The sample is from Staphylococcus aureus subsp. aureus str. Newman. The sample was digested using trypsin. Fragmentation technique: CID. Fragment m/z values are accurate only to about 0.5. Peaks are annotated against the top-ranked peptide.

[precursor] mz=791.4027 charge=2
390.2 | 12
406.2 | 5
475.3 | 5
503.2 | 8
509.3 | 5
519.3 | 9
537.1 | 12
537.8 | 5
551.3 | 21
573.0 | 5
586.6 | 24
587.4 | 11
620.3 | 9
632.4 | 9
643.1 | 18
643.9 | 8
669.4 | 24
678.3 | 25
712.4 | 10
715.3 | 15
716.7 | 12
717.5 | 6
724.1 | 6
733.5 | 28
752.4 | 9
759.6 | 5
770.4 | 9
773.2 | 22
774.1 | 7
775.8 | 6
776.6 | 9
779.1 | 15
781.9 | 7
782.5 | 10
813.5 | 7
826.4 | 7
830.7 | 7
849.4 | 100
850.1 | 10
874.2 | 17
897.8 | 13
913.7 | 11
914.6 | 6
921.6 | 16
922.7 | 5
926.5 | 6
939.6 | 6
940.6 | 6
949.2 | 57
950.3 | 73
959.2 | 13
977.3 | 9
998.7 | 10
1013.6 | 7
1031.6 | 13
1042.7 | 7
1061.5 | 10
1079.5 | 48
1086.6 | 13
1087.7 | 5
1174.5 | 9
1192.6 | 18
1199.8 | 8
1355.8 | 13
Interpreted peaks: y4 (551.3), y6 +SN (752.4), y7 +P (849.4), y8 +T (950.3), y9 +E (1079.5), y10 +I (1192.6), y11 +Y (1355.8), y11 2+ (678.3), b3 +LIY (390.2), b4 +I (503.2), b5 +E (632.4), b6 +T (733.5), b7 +P (830.7), b9 +SN (1031.6), y9-H2O (1061.5), b9-H2O (1013.6), parent-H2O 2+ (782.5)
Peptide: LIYIETPSNPC(+57.02)FK (99%)
Precursor mass error: -0.0 ppm | Bonds covered: 7 of 12 | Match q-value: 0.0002 | Taxon: Staphylococcus aureus